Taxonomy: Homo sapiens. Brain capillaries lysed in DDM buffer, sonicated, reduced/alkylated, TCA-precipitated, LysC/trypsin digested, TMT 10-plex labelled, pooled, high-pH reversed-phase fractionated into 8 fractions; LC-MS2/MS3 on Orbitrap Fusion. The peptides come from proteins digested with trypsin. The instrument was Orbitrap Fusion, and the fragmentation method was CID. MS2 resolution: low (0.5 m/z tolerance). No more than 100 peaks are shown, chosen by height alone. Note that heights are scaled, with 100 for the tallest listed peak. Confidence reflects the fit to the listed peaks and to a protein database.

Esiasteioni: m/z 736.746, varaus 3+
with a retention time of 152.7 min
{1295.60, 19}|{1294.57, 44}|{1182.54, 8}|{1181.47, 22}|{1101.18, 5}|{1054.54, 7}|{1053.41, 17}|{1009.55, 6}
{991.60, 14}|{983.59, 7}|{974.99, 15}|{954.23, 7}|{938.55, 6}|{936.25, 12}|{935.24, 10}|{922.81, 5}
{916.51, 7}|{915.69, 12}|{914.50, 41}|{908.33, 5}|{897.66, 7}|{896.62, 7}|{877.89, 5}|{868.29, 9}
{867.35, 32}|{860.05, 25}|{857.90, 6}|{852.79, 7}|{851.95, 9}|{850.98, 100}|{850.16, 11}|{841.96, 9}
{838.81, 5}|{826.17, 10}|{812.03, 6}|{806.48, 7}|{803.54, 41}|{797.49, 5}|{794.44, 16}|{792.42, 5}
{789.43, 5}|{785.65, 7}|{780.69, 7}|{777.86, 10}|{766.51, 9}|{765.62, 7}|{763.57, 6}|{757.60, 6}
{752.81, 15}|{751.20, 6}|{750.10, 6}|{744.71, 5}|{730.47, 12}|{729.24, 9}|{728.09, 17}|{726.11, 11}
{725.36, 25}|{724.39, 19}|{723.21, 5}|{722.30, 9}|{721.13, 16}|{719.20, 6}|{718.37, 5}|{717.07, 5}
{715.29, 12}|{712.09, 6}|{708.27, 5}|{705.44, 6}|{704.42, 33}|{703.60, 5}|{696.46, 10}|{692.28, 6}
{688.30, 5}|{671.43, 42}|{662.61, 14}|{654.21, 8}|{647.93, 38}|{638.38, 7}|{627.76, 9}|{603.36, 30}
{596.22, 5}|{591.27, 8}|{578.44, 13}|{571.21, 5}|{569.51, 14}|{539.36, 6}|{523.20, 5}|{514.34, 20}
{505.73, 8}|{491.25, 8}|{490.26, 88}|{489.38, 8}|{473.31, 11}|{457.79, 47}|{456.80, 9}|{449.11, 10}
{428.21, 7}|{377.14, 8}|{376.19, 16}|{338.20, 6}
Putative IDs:
1) YGGTFQNVSVQLPITLNK(+229.16) - confident
Calculated monoisotopic mass: 2207.2153 Da
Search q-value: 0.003
Order not fixed by the main ion series: Y1-F5
Ions assigned: 376.19 y1, 457.79 y6^2, 490.26 y2, 491.25 y2 13C, 514.34 y7^2, 578.44 y8^2, 591.27 b11^2, 603.36 y3, 627.76 y9^2, 647.93 b12^2, 654.21 b6, 671.43 y10^2, 696.46 b13^2, 704.42 y4, 705.44 y4 13C, 721.13 y11^2, 752.81 b14^2, 777.86 y12^2, 794.44 b15-H2O^2, 803.54 b15^2, 841.96 y13^2, 850.98 b16-H2O^2, 860.05 b16^2, 867.35 b8, 868.29 b8 13C, 914.50 y6, 1009.55 y7-H2O, 1053.41 b10, 1054.54 b10 13C, 1181.47 b11, 1182.54 b11 13C, 1294.57 b12, 1295.60 b12 13C